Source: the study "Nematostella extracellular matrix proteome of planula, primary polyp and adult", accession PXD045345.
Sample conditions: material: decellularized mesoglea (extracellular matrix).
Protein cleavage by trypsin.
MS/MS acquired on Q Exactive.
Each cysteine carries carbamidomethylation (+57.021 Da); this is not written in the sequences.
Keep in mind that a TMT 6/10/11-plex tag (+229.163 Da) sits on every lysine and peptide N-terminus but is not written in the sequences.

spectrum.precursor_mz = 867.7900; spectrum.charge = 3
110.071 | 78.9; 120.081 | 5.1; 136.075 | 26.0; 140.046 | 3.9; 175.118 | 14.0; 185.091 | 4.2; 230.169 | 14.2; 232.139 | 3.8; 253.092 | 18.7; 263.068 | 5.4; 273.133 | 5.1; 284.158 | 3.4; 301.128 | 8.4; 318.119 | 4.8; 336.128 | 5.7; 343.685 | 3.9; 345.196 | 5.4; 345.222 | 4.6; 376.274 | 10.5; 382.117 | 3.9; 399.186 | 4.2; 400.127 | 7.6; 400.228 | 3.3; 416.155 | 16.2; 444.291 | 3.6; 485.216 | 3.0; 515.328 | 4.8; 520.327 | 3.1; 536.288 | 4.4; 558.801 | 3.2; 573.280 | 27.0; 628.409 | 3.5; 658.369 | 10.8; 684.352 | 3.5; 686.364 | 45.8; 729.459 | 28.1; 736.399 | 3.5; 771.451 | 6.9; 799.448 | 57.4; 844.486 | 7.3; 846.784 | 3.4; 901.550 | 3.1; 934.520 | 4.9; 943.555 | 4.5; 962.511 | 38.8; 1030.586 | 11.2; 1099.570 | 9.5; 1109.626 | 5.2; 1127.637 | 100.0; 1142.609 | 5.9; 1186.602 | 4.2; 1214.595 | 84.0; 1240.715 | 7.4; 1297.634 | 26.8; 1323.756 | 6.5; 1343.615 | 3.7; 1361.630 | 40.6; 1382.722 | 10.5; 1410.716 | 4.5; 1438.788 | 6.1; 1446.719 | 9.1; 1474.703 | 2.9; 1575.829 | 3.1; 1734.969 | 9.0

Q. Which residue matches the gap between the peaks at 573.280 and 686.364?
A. Measured gap 113.084 versus residue mass 113.084: a match to leucine or isoleucine (L/I).

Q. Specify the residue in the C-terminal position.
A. Arginine [R].

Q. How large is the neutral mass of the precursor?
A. 2600.348 Da [(m/z − 1.00728) × 3].

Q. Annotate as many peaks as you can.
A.
y1	175.118
y2	232.139
y3	345.222
y4	444.291
y5	515.328
y6	628.409
y7	729.459
y8	844.486
y9	943.555
y10	1030.586
y11	1127.637
y12	1240.715
b1	345.196
b3	573.280
b4	686.364
b5	799.448
b6	962.511
b7	1099.570
b8	1214.595
b9	1361.630
b10	1474.703
y11-H2O	1109.626
y13-CH4SO	1323.756
y14-CH4SO	1438.788
b9-CH4SO	1297.634
b9-H2O	1343.615
b10-CH4SO	1410.716
a4	658.369
a5	771.451
a6	934.520
a8	1186.602
a10	1446.719
int PS	185.091
int HD	253.092
int DM(+15.99)	263.068
int YH-CO	273.133
int PSV	284.158
int YH	301.128
int PSVD	399.186
int HDM(+15.99)	400.127
int YHD	416.155
immonium H	110.071
immonium Y	136.075
cleaved tag	230.169

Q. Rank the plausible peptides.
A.
#1 DNNLIYHDM(+15.99)IPSVDTLAVIGR [high]

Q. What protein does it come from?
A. BRO1 domain-containing protein (NEMVEDRAFT_v1g181204, A7RRP2), residues 314 to 334.

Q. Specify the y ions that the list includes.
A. y1, y2, y3, y4, y5, y6, y7, y8, y9, y10, y11 and y12.